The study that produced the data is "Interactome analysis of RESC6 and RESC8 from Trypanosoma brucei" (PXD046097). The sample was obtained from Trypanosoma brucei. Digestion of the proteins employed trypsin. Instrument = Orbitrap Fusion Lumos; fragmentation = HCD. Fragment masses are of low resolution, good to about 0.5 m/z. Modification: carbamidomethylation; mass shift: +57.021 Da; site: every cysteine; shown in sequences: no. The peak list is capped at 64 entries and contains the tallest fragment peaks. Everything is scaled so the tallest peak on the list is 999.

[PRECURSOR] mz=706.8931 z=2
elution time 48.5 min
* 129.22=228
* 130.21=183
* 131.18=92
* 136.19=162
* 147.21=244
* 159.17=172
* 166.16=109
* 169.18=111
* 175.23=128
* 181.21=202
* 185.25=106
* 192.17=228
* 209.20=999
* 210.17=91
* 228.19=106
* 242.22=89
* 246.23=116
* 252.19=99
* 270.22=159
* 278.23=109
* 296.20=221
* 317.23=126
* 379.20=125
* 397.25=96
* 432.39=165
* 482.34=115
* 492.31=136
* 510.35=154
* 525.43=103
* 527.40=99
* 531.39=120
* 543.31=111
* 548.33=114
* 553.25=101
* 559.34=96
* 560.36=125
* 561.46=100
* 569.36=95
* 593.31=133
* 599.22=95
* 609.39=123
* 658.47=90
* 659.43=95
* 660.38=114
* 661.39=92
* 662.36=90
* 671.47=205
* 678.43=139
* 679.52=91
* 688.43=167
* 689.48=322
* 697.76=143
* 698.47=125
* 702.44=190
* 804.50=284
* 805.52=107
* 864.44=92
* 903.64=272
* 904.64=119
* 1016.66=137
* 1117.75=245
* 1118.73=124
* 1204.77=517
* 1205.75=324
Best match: AHSTLVSSVVDAVK
Probability: 0.99
Calculated mass: 1411.7671 Da | Mass error: +3.2 ppm | Bond coverage: 11 of 13 | Stretches of unproven order: S7-V9
Fragment assignments: 209.20: b2, 1204.77: y12, 1205.75: y12 13C, 804.50: y8, 903.64: y9, 1117.75: y11, 147.21: y1, 129.22: y1-H2O, 296.20: b3, 671.47: y13 2+, 181.21: a2, 432.39: y4, 510.35: b5, 678.43: b7-H2O, 1016.66: y10, 492.31: b5-H2O, 317.23: y3, 379.20: b4-H2O, 1118.73: y11 13C, 609.39: b6, 531.39: y5, 904.64: y9 13C, 246.23: y2, 482.34: a5, 278.23: b3-H2O, 805.52: y8 13C, 228.19: y2-H2O, 397.25: b4